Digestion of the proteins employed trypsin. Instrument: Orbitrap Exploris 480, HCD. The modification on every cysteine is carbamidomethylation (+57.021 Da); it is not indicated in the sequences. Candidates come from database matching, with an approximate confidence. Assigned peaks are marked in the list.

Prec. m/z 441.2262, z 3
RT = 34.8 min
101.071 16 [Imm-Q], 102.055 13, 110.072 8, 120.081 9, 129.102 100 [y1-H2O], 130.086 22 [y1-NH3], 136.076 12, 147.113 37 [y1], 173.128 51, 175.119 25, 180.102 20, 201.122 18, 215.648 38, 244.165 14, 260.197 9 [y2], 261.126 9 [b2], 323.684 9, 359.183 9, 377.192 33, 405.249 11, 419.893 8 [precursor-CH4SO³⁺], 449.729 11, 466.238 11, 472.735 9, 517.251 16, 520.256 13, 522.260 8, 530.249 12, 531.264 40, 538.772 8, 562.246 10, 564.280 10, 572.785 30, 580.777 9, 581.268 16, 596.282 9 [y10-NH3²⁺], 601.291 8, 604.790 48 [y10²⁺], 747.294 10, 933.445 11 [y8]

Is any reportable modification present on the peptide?
Yes - oxidation on M2.

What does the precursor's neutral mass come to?
The neutral mass is 1320.657 Da, from (m/z − 1.00728) × 3.

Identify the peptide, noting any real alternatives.
IM[+15.9949]KDGQNQMLK [very high]

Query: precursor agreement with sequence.
theoretical_mz=441.2249; error=+2.9 ppm.

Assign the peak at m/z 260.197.
The peak at m/z 260.197 belongs to y2, i.e. the last 2 residues (LK), charge 1+.

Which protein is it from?
Glutamine synthetase (DWX27_13175, A0A412P7W7, Bacteroides intestinalis), residues 275 to 285; number of other genes with the same peptide: 4.